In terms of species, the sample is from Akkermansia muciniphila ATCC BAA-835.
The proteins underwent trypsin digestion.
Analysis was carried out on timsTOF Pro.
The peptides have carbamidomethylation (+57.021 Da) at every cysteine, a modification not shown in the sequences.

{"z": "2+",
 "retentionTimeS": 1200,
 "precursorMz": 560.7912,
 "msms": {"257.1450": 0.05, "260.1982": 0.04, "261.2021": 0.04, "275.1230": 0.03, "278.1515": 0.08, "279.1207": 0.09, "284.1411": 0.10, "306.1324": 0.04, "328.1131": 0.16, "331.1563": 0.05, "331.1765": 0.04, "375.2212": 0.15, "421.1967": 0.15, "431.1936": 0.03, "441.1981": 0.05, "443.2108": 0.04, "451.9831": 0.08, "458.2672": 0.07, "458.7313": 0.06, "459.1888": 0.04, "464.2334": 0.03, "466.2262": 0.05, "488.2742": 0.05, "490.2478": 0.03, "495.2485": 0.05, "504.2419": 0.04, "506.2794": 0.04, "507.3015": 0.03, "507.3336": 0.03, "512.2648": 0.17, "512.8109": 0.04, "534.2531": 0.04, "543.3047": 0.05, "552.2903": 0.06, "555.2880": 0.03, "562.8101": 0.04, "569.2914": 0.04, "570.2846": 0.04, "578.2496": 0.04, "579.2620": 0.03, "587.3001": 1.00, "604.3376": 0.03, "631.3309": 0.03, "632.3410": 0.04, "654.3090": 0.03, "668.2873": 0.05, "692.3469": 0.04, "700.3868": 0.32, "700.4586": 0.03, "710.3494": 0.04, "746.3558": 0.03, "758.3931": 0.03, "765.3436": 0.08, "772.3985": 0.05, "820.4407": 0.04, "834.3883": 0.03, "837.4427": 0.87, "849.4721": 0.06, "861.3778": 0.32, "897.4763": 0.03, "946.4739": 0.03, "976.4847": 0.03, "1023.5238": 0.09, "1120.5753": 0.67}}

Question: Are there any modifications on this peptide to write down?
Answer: No, none.

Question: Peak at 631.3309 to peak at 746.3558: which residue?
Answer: The peaks are 115.0249 apart, matching aspartate (D) with residue mass 115.0269.

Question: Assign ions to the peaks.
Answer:
- y2 +LK, 260.1982
- y3 +D, 375.2212
- y4 +D, 490.2478
- y5 +P, 587.3001
- y6 +L, 700.3868
- y7 +H, 837.4427
- y8 +W, 1023.5238
- y8++, 512.2648
- b2 +PW, 284.1411
- b3 +H, 421.1967
- b5 +LP, 631.3309
- b6 +D, 746.3558
- b7 +D, 861.3778
- b7++, 431.1936
- y5-H2O, 569.2914
- parent, 1120.5753
- int. PDD, 328.1131
- int. LPDD, 441.1981

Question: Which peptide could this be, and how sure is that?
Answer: PWHLPDDLK
Assignment confidence: firm

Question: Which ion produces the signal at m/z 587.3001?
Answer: Assignment for m/z 587.3001: y5, i.e. the last 5 residues (PDDLK), charge 1+.

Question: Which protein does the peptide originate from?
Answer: Dihydrofolate reductase (Amuc_2031, B2UP70), residues 26 to 34.

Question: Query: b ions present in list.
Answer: b2, b3, b5, b6 and b7.

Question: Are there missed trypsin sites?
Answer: Zero missed sites.